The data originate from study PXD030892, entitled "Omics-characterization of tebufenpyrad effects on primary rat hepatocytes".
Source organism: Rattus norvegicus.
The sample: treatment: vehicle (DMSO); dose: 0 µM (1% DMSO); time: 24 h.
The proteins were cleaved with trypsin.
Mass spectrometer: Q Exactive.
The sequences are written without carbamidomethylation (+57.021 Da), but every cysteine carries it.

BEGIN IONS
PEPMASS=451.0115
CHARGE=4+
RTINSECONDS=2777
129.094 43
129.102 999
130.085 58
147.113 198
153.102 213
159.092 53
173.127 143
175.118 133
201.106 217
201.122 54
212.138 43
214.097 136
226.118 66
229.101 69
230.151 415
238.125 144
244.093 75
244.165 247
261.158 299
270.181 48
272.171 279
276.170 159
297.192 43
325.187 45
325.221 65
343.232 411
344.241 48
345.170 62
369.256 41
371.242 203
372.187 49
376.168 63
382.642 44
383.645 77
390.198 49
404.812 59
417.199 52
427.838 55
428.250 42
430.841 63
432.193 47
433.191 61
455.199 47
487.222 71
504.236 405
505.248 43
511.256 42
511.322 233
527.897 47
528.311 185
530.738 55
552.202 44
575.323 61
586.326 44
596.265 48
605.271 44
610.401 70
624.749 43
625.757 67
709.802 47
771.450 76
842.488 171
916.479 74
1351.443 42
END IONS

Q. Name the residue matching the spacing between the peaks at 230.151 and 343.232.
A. The difference is 113.081, which corresponds to leucine or isoleucine (L/I), residue mass 113.084.

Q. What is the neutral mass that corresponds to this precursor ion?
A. 1800.017 Da, the result of (m/z minus 1.00728) times 4.

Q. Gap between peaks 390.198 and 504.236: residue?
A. They sit 114.038 apart, and that matches asparagine (N) (residue mass 114.043).

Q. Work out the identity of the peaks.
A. 129.102 y1-H2O | 230.151 b2 | 343.232 b3 | 504.236 y4 | 261.158 y2 | 511.322 b5 | 147.113 y1 | 916.479 y8 | 487.222 y4-NH3 | 610.401 b6 | 325.221 b3-H2O | 130.085 y1-NH3 | 372.187 y3-H2O | 390.198 y3 | 212.138 b2-H2O | 297.192 b6-NH3^2+ | 428.250 internal KIDA

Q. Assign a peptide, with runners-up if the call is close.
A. TKIPAVFKIDALNENK (0.99)

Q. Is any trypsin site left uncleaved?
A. Missed cleavage count: 2; located after K2 and K8.

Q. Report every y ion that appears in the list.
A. y1, y2, y3, y4 and y8.

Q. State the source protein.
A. Beta-lactoglobulin (LGB, P02754, Bos taurus), residues 92 to 107.